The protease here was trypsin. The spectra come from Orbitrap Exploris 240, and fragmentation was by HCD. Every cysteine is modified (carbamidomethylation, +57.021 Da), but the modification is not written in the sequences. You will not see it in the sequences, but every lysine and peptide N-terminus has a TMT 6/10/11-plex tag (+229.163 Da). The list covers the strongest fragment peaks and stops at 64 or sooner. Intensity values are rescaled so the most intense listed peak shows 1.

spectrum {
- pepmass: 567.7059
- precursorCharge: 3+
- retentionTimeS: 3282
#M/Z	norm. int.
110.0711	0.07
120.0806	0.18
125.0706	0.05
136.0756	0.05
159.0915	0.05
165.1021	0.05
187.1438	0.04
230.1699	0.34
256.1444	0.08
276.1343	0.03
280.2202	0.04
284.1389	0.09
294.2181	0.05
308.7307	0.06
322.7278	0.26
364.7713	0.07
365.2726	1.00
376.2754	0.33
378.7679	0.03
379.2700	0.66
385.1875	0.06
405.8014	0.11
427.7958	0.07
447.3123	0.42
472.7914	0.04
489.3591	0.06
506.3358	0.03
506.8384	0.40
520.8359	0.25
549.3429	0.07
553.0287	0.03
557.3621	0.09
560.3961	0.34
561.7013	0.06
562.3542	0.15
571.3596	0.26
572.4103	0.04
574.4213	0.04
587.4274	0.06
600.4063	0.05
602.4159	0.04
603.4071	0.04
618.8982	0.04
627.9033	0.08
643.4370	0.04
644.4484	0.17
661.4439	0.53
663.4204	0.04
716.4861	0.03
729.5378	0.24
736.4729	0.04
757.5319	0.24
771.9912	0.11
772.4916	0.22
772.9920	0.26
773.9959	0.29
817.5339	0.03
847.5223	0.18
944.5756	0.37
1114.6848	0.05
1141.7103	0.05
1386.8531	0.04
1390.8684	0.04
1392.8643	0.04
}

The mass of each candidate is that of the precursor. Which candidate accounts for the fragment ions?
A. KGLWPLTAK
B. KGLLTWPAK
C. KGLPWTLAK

Option C: KGLPWTLAK.

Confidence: 99%
Annotated peaks: {"376.28": "y1", "447.31": "y2", "560.40": "y3", "661.44": "y4", "847.52": "y5", "944.58": "y6", "472.79": "y6++", "1114.68": "y8", "587.43": "b1", "294.22": "b1++", "644.45": "b2", "322.73": "b2++", "757.53": "b3", "379.27": "b3++", "427.80": "b4++", "520.84": "b5++", "1141.71": "b6", "571.36": "b6++", "627.90": "b7++", "663.42": "b8++", "643.44": "y4-H2O", "562.35": "b6-H2O++", "618.90": "b7-H2O++", "729.54": "a3", "561.70": "p-H2O+++", "256.14": "internal-PW-CO", "284.14": "internal-PW", "385.19": "internal-PWT", "159.09": "immonium W", "230.17": "cleaved tag"}